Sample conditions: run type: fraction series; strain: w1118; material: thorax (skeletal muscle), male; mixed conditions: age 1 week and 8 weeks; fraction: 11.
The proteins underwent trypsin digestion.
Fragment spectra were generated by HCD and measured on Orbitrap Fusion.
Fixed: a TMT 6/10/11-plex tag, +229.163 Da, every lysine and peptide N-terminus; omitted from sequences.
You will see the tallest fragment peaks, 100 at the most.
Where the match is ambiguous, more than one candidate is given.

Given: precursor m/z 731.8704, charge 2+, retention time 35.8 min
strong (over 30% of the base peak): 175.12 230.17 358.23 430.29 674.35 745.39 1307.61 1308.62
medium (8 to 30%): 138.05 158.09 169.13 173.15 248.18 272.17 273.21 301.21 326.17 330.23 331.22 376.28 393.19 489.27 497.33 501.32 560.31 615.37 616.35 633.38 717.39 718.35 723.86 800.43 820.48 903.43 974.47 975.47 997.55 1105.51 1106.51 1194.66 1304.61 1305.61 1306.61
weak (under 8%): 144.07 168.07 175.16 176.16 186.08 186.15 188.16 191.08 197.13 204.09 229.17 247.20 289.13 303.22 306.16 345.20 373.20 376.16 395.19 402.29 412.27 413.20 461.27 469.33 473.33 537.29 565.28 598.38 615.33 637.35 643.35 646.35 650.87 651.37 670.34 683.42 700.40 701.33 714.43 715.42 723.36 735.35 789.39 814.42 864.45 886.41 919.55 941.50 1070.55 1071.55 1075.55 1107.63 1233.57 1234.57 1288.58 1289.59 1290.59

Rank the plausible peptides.
QMANAPVESMR, probability 0.99

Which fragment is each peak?
175.12 is y1; 306.16 is y2; 393.19 is y3; 718.35 is y6; 789.39 is y7; 903.43 is y8; 974.47 is y9; 1105.51 is y10; 358.23 is b1; 489.27 is b2; 560.31 is b3; 674.35 is b4; 745.39 is b5; 941.50 is b7; 1070.55 is b8; 158.09 is y1-17; 289.13 is y2-17; 376.16 is y3-17; 701.33 is y6-17; 886.41 is y8-17; 330.23 is a1; 461.27 is a2; 646.35 is a4; 717.39 is a5; 723.36 is precursor-17^2+; 326.17 is int(PVE); 413.20 is int(PVES); 230.17 is cleaved tag; 723.86 is precursor-17^2+ M+1; 975.47 is y9 M+1; 1071.55 is b8 M+1; 1106.51 is y10 M+1

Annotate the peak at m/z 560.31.
The identity of the m/z 560.31 peak is b3: the first 3 residues (QMA), charge 1+.

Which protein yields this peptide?
BcDNA.GH02220 (OXA1L, Q9Y171), residues 248 to 258.

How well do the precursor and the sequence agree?
Against the calculated m/z of 731.8708, the error is -0.6 ppm.

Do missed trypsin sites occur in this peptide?
There are none.